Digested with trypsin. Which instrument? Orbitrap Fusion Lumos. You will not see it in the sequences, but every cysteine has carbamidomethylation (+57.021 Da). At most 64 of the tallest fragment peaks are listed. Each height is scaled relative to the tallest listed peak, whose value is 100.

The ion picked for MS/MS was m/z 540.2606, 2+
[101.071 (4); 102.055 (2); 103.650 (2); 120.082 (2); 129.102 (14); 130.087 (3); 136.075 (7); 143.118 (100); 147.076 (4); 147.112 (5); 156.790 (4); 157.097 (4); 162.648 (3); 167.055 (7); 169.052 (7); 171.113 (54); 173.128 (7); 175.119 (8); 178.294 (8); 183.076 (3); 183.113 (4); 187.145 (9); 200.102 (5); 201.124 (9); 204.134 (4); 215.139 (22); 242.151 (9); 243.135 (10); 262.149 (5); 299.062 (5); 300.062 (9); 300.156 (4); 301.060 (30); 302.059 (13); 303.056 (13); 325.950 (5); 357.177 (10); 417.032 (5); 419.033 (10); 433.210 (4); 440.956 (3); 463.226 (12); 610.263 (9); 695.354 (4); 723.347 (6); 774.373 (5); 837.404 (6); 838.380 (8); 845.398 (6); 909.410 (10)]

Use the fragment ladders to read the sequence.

Precursor m/z 540.2606, charge 2+, neutral mass 1078.507 Da.

y-ion series, C-terminus onward, starting at 19.018 (water plus a proton):
y1 175.119: +156.101 = R
y2 262.149: +87.030 = S
y4 463.226: +201.077 = tentatively N + S, order unknown
y5 610.263: +147.037 = M(+15.99)
y6 723.347: +113.084 = L/I
y7 838.380: +115.033 = D
y8 909.410: +71.030 = A
Taking the last y ion from MH+ leaves 170.10 = tentatively A + V, or G + L/I, order unknown

b ions: N-terminus first, starting mass one proton (1.007):
b2 171.113: +170.106 = tentatively A + V, or G + L/I, order unknown
b3 242.151: +71.038 = A
b4 357.177: +115.026 = D

The steps fix [gap 170.106]ADLM[+15.9949][gap 201.077]SR, where a mass stands for residues that they leave open. Leu and Ile weigh the same, so both are written L.

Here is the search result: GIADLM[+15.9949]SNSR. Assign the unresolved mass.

170.106: GI, 170.106 by calculation
201.077: SN, 201.075 by calculation
Total: 1078.508 Da calculated, 1078.507 Da from the precursor.

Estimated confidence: very strong, 99%
Explained peaks: [(143.118, "a2"), (171.113, "b2"), (175.119, "y1"), (242.151, "b3"), (262.149, "y2"), (300.156, "int IAD"), (357.177, "b4"), (463.226, "y4"), (610.263, "y5"), (723.347, "y6"), (774.373, "y7-64"), (838.380, "y7"), (909.410, "y8")]